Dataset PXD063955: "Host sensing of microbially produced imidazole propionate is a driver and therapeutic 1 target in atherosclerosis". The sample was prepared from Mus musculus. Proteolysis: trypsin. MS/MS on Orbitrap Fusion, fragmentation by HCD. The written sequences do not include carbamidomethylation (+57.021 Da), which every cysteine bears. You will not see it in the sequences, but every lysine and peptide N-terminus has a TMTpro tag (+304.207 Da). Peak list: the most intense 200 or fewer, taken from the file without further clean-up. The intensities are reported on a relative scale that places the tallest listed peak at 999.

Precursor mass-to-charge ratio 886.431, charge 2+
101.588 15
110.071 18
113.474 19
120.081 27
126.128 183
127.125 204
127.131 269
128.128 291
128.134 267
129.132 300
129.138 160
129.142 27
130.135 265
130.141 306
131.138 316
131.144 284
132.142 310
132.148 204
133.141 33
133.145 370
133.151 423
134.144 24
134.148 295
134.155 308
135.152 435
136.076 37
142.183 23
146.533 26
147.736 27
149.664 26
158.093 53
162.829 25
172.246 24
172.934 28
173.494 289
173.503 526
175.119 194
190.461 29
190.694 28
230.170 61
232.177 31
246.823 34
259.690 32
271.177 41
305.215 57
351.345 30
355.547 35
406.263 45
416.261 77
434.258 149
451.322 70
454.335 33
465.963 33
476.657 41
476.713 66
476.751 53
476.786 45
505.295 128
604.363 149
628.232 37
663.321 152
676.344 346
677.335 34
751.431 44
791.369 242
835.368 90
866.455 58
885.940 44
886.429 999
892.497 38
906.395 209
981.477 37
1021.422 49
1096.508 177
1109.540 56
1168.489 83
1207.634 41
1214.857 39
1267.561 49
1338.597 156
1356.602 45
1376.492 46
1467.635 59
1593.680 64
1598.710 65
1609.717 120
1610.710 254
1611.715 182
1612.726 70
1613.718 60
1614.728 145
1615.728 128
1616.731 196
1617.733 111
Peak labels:
- y1 +R, 175.119
- y3 +QL, 416.261
- y5 +ME, 676.344
- y6 +D, 791.369
- y7 +D, 906.395
- y8 +D, 1021.422
- y9 +F, 1168.489
- y10 +V, 1267.561
- y11 +A, 1338.597
- b1 +E, 434.258
- b2 +A, 505.295
- b3 +V, 604.363
- b4 +F, 751.431
- b5 +D, 866.455
- b6 +D, 981.477
- b7 +D, 1096.508
- b9 +ME, 1356.602
- y1-NH3, 158.093
- y2-NH3, 271.177
- b10-NH3, 1467.635
- a1, 406.263
- p^2, 886.429
- immonium F, 120.081
- whole tag, 305.215
- reporter ion, 126.128
- reporter ion, 127.125
- reporter ion, 127.131
- reporter ion, 128.128
- reporter ion, 128.134
- reporter ion, 129.132
- reporter ion, 129.138
- reporter ion, 129.142
- reporter ion, 130.135
- reporter ion, 130.141
- reporter ion, 131.138
- reporter ion, 131.144
- reporter ion, 132.142
- reporter ion, 132.148
- reporter ion, 133.141
- reporter ion, 133.145
- reporter ion, 133.151
- reporter ion, 134.144
- reporter ion, 134.148
- reporter ion, 134.155
- reporter ion, 135.152
First choice: EAVFDDDMEQLR (99%)
PTMs: only the fixed ones
Chemical formula: C69[13C]7H119N17[15N]2O27S
Calculated mass: 1770.8419 Da
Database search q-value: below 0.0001
Protein: CLIP-associating protein 1 (Clasp1, Q80TV8)
Location: 1280-1291
Measured neutral mass: 1770.847 Da